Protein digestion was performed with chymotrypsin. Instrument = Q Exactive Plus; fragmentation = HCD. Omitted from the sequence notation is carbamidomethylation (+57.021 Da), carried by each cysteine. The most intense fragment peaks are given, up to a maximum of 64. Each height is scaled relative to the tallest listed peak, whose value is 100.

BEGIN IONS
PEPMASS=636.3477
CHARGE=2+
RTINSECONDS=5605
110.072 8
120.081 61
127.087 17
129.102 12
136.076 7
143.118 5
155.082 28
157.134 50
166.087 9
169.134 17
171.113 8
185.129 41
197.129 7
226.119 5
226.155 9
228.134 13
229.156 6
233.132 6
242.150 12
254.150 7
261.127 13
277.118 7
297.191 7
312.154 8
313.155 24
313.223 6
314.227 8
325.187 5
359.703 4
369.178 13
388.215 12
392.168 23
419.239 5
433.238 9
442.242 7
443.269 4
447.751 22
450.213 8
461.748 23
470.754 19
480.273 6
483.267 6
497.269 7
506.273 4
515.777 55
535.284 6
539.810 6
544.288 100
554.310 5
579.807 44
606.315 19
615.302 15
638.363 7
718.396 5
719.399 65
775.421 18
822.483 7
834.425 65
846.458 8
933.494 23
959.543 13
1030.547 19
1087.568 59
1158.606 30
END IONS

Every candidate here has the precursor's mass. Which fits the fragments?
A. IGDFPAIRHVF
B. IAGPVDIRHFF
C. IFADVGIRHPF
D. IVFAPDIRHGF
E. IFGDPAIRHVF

B fits best. How many b and y ions does each candidate match? 4 for A, 18 for B, 5 for C, 3 for D and 4 for E.

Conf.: confident
Peak identities: 544.29 -> y9(2+), 719.40 -> y5, 834.43 -> y6, 120.08 -> immonium F, 1087.57 -> y9, 515.78 -> y8(2+), 157.13 -> a2, 579.81 -> y10(2+), 185.13 -> b2, 1158.61 -> y10, 155.08 -> GP internal, 313.16 -> y2, 933.49 -> y7, 1030.55 -> y8, 606.32 -> y4, 169.13 -> PV-28 internal, 127.09 -> GP-28 internal, 959.54 -> b9, 369.18 -> GPVD internal, 242.15 -> b3, 166.09 -> y1, 450.21 -> y3, 312.15 -> PVD internal, 110.07 -> immonium H, 254.15 -> GPV internal, 197.13 -> PV internal, 822.48 -> b8, 480.27 -> b9(2+), 535.28 -> b6-18, 226.12 -> AGP internal, 325.19 -> AGPV internal, 718.40 -> PVDIRH internal